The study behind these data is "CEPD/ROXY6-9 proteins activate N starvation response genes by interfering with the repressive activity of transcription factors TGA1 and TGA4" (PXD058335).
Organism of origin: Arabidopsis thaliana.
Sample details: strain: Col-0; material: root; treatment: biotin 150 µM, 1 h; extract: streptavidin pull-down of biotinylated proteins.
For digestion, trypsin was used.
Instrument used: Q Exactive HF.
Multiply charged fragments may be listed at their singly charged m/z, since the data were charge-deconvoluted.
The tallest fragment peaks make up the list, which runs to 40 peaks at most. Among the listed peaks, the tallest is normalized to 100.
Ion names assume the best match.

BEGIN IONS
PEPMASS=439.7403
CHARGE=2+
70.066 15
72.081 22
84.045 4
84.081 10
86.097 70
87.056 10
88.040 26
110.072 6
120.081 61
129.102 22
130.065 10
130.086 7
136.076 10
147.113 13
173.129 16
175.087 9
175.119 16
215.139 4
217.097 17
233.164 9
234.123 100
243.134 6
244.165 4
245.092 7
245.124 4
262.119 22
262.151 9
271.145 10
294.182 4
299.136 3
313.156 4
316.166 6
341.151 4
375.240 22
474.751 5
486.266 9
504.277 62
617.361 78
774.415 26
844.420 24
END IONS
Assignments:
a2 234.123
y5 617.361
imm L/I 86.097
y4 504.277
imm F 120.081
b2 262.119
y1 175.119
a1 87.056
y4-H2O 486.266
y2 262.151
b2-NH3 245.092
LE internal 243.134
y2-NH3 245.124
imm E-H2O 84.045
LE-CO internal 215.139
Suggested sequence: NFLELSR
Chance of being right: 99%
Modifications: none; Elemental formula: C39H63N11O12; Monoisotopic mass: 877.4658 Da; Mass error: +0.3 ppm; Matched intensity: 60%; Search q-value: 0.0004; Taxon: Arabidopsis thaliana; Precursor neutral mass: 877.466 Da